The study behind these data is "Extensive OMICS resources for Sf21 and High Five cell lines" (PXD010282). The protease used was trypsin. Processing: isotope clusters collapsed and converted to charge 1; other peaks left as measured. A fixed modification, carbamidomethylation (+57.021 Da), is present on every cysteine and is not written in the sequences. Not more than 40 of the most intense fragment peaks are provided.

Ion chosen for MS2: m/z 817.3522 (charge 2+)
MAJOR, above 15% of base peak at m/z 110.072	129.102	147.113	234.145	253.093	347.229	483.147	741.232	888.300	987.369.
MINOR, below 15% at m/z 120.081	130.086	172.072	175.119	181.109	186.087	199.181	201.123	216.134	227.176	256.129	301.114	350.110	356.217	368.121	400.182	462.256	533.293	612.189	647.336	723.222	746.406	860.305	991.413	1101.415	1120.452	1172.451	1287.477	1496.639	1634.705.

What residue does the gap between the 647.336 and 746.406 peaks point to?
A difference of 99.070 is observed; it matches valine (V), residue mass 99.068.

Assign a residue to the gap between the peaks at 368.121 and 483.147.
The step is 115.026; aspartate (D) has residue mass 115.027 and matches it.

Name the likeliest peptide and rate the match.
HDDDEEFVNADLSK
Conf.: 0.99

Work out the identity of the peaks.
110.072 -> imm H; 253.093 -> b2; 234.145 -> y2; 888.300 -> b7; 741.232 -> b6; 129.102 -> y1-H2O; 147.113 -> y1; 987.369 -> b8; 347.229 -> y3; 483.147 -> b4; 647.336 -> y6; 1287.477 -> b11; 130.086 -> y1-NH3; 186.087 -> int. NA; 120.081 -> imm F; 462.256 -> y4; 216.134 -> y2-H2O; 612.189 -> b5; 368.121 -> b3; 533.293 -> y5; 301.114 -> int. NAD; 1101.415 -> b9; 201.123 -> int. LS; 1172.451 -> b10; 350.110 -> b3-H2O; 1496.639 -> y13; 400.182 -> int. VNAD; 860.305 -> a7; 746.406 -> y7; 723.222 -> b6-H2O

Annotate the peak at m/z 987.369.
Ion: b8. m/z: 987.369. Corresponds to the first 8 residues (HDDDEEFV), charge 1+.